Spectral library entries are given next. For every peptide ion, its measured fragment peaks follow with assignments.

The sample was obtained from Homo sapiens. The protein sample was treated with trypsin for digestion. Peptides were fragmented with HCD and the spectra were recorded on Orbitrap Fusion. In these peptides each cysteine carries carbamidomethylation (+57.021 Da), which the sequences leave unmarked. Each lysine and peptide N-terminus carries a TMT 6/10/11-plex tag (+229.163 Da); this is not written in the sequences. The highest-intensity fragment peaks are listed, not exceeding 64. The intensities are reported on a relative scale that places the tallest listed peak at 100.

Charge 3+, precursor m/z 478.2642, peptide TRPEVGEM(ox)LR
456.931 : 100.0 [p-CH4SO+++],
175.119 : 22.9 [y1],
485.778 : 21.7,
499.778 : 20.3 [b7++],
557.303 : 19.4 [y5-CH4SO],
470.291 : 17.6 [b2-NH3],
606.835 : 13.2,
433.571 : 12.8,
357.210 : 12.3 [b4++],
696.388 : 12.1 [b4-NH3],
606.329 : 11.4,
392.747 : 10.9,
541.293 : 10.5,
428.249 : 10.4,
656.370 : 9.9 [y6-CH4SO],
226.284 : 9.3,
158.092 : 8.8 [y1-NH3],
882.464 : 8.5 [y8-CH4SO],
456.598 : 8.0,
456.775 : 7.3,
244.163 : 6.3 [b2++],
343.211 : 6.0,
605.831 : 5.9,
371.240 : 5.9 [y3-CH4SO],
227.103 : 5.4,
226.253 : 5.1,
230.169 : 5.1 [tag ion],
435.256 : 4.9 [b6++],
456.259 : 4.4,
998.547 : 4.3 [b7],
597.831 : 4.3,
473.592 : 4.2,
621.311 : 4.1,
585.827 : 3.9,
437.587 : 3.9,
284.175 : 3.8 [b3-NH3++],
288.201 : 3.7 [y2],
450.923 : 3.3,
457.347 : 3.3,
499.280 : 3.2,
442.585 : 3.0,
229.129 : 3.0,
271.177 : 2.8 [y2-NH3],
348.249 : 2.7,
473.258 : 2.7,
437.248 : 2.6,
527.804 : 2.6,
584.819 : 2.5,
1081.570 : 2.5,
156.113 : 2.4,
471.288 : 2.3,
424.247 : 2.3,
187.072 : 2.3,
423.915 : 2.1,
372.894 : 2.1,
418.897 : 2.0,
314.822 : 2.0,
442.257 : 2.0
Estimated confidence: secure, 99%

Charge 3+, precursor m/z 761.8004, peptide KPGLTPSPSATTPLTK
687.458 : 100.0 [y4],
587.426 : 45.0 [b1],
478.320 : 41.5 [b5++],
477.321 : 35.4 [y2],
230.170 : 31.3 [tag ion],
570.361 : 30.3 [b7++],
955.632 : 24.0 [b5],
376.275 : 19.7 [y1],
413.798 : 18.2,
662.403 : 16.9 [b9++],
427.796 : 16.3 [b4++],
788.506 : 16.1 [y5],
464.322 : 15.2,
590.407 : 15.2 [y3],
854.585 : 13.8 [b4],
889.551 : 13.8 [y6],
185.092 : 13.7 [internal PS],
456.309 : 12.6,
1139.714 : 12.5 [b7],
1144.675 : 10.3 [y9],
556.364 : 10.0,
697.920 : 9.8 [b10++],
561.354 : 9.6 [b7-H2O++],
739.441 : 9.5 [b11-H2O++],
559.429 : 8.9 [a1],
183.149 : 8.8 [internal PL-CO],
653.399 : 7.8 [b9-H2O++],
826.591 : 7.7 [a4],
339.165 : 7.6,
238.118 : 7.4 [internal PSA-H2O],
469.311 : 7.0 [b5-H2O++],
688.918 : 6.8 [b10-H2O++],
689.440 : 6.6,
911.615 : 6.5,
344.232 : 6.4 [y4++],
927.643 : 6.3,
1328.748 : 6.3 [y11],
1111.721 : 6.2 [a7],
1047.610 : 6.2,
157.096 : 5.6 [internal PS-CO],
280.219 : 5.5,
256.129 : 5.2 [internal PSA],
294.216 : 5.2 [b1++],
422.204 : 5.2,
371.252 : 5.0 [b3++],
683.927 : 4.9,
167.081 : 4.7 [internal PS-H2O],
960.589 : 4.5 [y7],
748.446 : 4.5 [b11++],
199.107 : 4.5 [internal TP],
440.213 : 4.5 [internal PSPSA],
686.455 : 3.9,
669.446 : 3.8 [y4-H2O],
937.616 : 3.7 [b5-H2O],
586.424 : 3.7,
226.284 : 3.6,
741.499 : 3.6 [b3],
211.143 : 3.6 [internal PL],
648.407 : 3.3,
430.301 : 3.1,
726.442 : 3.1,
357.176 : 3.0 [internal PSAT],
744.481 : 2.9,
912.630 : 2.9
Estimated confidence: secure, 99%

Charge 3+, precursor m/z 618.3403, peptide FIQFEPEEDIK
975.579 : 100.0,
120.081 : 80.7 [Imm-F],
645.417 : 75.0,
828.526 : 49.2,
376.274 : 48.6 [y1],
744.487 : 47.2,
644.418 : 45.3,
957.577 : 41.8,
974.579 : 39.7,
827.527 : 37.0,
230.169 : 35.9 [tag ion],
414.767 : 34.7,
490.323 : 33.9 [b2],
846.548 : 31.3,
489.358 : 30.0 [y2],
377.233 : 29.0 [b1],
226.282 : 28.1,
414.266 : 25.3,
894.495 : 25.0 [b5],
231.096 : 24.8,
604.386 : 23.3 [y3],
626.409 : 21.7,
733.425 : 21.0 [y4],
199.107 : 20.7,
227.101 : 20.7,
845.538 : 19.6,
147.076 : 19.5,
343.253 : 19.5,
413.762 : 19.2,
765.450 : 18.9 [b4],
956.569 : 18.7,
442.320 : 18.7,
183.113 : 18.5,
544.372 : 18.3,
959.519 : 18.2 [y6],
433.297 : 17.9,
423.772 : 17.5,
423.272 : 16.9,
543.368 : 16.0,
743.484 : 16.0,
314.210 : 15.7,
826.518 : 15.7,
284.159 : 15.7,
862.467 : 15.4 [y5],
213.086 : 15.0,
313.708 : 13.9,
185.128 : 13.0,
717.497 : 12.9,
726.474 : 12.7,
363.743 : 11.9,
895.488 : 11.7,
947.582 : 11.5,
349.244 : 11.1 [a1],
561.359 : 10.9,
226.252 : 10.9,
844.486 : 10.8,
197.127 : 10.4,
737.453 : 9.7 [a4],
471.174 : 9.3 [internal PEED],
545.368 : 8.9,
157.133 : 8.8,
931.551 : 8.8,
802.522 : 8.6,
602.398 : 8.0
Estimated confidence: secure, 99%

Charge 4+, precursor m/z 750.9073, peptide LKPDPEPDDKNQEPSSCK
456.798 : 100.0 [b4++],
230.169 : 46.3 [tag ion],
248.180 : 22.8,
1046.567 : 20.6,
807.422 : 19.2 [y5],
1045.020 : 17.3 [y14++],
1048.518 : 14.5,
1049.007 : 11.2,
417.794 : 10.5,
931.972 : 10.3 [y12++],
524.842 : 8.6,
343.253 : 7.5 [b1],
768.414 : 7.3 [y9++],
376.275 : 7.3 [y1],
350.758 : 7.1 [b2++],
645.355 : 6.9,
1001.549 : 6.5,
456.297 : 6.3,
569.847 : 6.0 [b6++],
912.589 : 6.0 [b4],
757.473 : 5.5,
755.468 : 5.5,
1205.458 : 5.1,
668.042 : 4.9,
736.430 : 4.9,
825.930 : 4.8 [y10++],
767.435 : 4.7,
226.279 : 4.7,
603.335 : 4.6,
1419.557 : 4.6,
639.870 : 4.6,
948.489 : 4.5,
694.382 : 4.3,
1934.953 : 4.2,
693.882 : 4.1,
1039.510 : 4.1,
731.334 : 4.0,
616.303 : 3.7,
1282.618 : 3.7,
336.761 : 3.6,
745.715 : 3.6,
923.468 : 3.6,
1090.446 : 3.4,
623.336 : 3.4 [y3],
582.358 : 3.4,
954.013 : 3.3,
301.205 : 3.2,
1012.487 : 3.1,
420.807 : 3.0,
698.398 : 3.0,
173.149 : 3.0,
732.071 : 3.0 [b13+++],
1036.505 : 3.0 [y14-NH3++],
975.409 : 2.9,
936.467 : 2.9 [y6],
1933.950 : 2.9,
716.420 : 2.9,
1010.555 : 2.8,
744.426 : 2.8,
175.155 : 2.7,
664.333 : 2.7,
700.512 : 2.7 [b2],
555.846 : 2.7,
315.259 : 2.6 [a1]
Estimated confidence: secure, 99%